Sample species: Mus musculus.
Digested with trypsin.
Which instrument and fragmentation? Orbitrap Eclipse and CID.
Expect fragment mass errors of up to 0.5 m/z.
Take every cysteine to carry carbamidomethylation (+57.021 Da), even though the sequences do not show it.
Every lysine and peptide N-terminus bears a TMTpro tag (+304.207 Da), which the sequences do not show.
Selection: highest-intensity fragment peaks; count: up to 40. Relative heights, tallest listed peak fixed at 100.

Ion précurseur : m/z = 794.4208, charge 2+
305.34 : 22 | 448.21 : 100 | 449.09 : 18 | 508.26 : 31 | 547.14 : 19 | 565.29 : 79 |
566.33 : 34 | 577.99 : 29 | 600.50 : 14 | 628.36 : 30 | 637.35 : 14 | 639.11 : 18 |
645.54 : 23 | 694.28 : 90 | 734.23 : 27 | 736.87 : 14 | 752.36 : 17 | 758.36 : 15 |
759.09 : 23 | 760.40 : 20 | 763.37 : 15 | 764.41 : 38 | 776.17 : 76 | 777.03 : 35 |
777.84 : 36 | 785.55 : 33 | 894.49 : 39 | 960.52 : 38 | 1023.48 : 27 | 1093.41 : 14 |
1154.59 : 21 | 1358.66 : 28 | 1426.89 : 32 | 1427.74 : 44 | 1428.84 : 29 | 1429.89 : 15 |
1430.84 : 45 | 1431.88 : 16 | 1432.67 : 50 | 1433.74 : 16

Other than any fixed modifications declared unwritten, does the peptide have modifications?
Negative.

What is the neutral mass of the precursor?
1586.827 Da; that is (m/z − 1.00728) times 2.

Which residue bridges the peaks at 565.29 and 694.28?
The gap is 128.99, which matches glutamate (E), residue mass 129.04.

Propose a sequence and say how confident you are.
{"EGHHEEGGK": "95%"}

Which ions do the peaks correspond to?
m/z 508.26: y2
m/z 565.29: y3
m/z 694.28: y4
m/z 960.52: y6
m/z 1154.59: y8
m/z 577.99: y8²⁺
m/z 628.36: b3
m/z 894.49: b5
m/z 1023.48: b6
m/z 785.55: prec-H2O²⁺
m/z 566.33: y3 isotope

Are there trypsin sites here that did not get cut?
There are none.

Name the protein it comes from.
High mobility group nucleosome-binding domain-containing protein 5 (Hmgn5, Q9JL35), residues 336 to 344.